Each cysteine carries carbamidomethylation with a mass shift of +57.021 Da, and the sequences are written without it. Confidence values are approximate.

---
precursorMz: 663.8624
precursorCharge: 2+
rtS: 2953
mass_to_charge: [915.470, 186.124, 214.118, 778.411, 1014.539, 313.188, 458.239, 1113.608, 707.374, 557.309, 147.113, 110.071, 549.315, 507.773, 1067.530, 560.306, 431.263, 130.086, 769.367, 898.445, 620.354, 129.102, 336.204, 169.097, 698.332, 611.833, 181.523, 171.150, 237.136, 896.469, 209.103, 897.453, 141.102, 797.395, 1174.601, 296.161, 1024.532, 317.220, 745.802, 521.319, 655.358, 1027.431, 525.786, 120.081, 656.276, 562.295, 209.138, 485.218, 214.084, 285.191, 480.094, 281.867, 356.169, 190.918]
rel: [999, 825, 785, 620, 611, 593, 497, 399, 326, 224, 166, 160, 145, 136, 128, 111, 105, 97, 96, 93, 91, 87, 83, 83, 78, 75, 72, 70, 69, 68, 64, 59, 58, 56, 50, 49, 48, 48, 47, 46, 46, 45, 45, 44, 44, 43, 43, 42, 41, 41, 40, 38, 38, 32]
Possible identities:
1) NVVVHAFENGLK	0.99
Chemical formula: C60H95N17O17
Theoretical neutral mass: 1325.7092 Da
Mass error: +0.8 ppm
Intensity explained: 87%
Bonds covered: 10 of 11
From protein: Rhoptry neck protein RON3 (RON3, S8EX30)
Location: 230-241
Stretches of unproven order: N1-V2
Matched peaks: {"Imm-H": 110.07, "Imm-F": 120.08, "y1-H2O": 129.10, "y1-NH3": 130.09, "y1": 147.11, "a2": 186.12, "int. HA": 209.10, "b2": 214.12, "int. VH": 237.14, "a3": 285.19, "b3-NH3": 296.16, "b3": 313.19, "y3": 317.22, "int. VVH": 336.20, "y4": 431.26, "y8^2": 458.24, "int. HAFE": 485.22, "y9^2": 507.77, "a5": 521.32, "b5": 549.32, "y10^2": 557.31, "y5": 560.31, "b6": 620.35, "y6": 707.37, "y7": 778.41, "b8": 896.47, "y8-H2O": 897.45, "y8-NH3": 898.45, "y8": 915.47, "y9": 1014.54, "b10": 1067.53, "y10": 1113.61}

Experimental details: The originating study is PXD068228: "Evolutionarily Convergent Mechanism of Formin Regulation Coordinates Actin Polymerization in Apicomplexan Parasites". The sample analysed here came from Toxoplasma gondii ME49. The sample: strain: ME49; extract: in-gel tryptic digest. Peptides were generated by digestion with trypsin. The experiment used Orbitrap Eclipse as its mass spectrometer.